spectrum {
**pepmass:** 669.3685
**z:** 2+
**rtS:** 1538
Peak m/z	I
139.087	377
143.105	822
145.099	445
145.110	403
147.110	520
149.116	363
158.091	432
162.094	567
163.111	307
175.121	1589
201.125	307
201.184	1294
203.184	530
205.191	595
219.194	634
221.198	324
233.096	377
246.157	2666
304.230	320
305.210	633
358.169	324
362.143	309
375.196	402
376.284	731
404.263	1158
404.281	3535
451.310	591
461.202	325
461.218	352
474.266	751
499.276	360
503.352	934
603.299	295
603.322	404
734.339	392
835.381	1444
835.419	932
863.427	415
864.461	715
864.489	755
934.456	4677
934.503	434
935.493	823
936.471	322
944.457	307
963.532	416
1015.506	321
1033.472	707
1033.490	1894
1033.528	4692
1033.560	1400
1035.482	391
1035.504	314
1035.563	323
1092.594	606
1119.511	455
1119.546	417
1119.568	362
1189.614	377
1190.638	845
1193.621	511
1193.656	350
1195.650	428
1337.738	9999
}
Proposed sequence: [iTRAQ8plex]-VVTMEVEAR - confident
Mods: an iTRAQ 8-plex tag on the N-terminus
Calculated monoisotopic mass: 1336.7327 Da
Explained intensity: 52%
Bond coverage: 8 of 8
Protein's organism: Felis catus
Fragment annotation: 175.121 -> y1; 246.157 -> y2; 375.196 -> y3; 474.266 -> y4; 603.299 -> y5; 734.339 -> y6; 835.381 -> y7; 934.456 -> y8; 404.281 -> b1; 503.352 -> b2; 864.489 -> b5; 963.532 -> b6; 1092.594 -> b7; 158.091 -> y1-NH3; 358.169 -> y3-NH3; 376.284 -> a1; 1337.738 -> precursor; 461.202 -> int. VTME; 305.210 -> tag ion

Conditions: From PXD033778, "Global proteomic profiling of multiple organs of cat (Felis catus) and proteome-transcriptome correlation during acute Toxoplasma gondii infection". Sampled organism(s): Felis catus. The sample: time: 7 days post-infection. Digestion of the proteins employed trypsin. Instrument | TripleTOF 5600.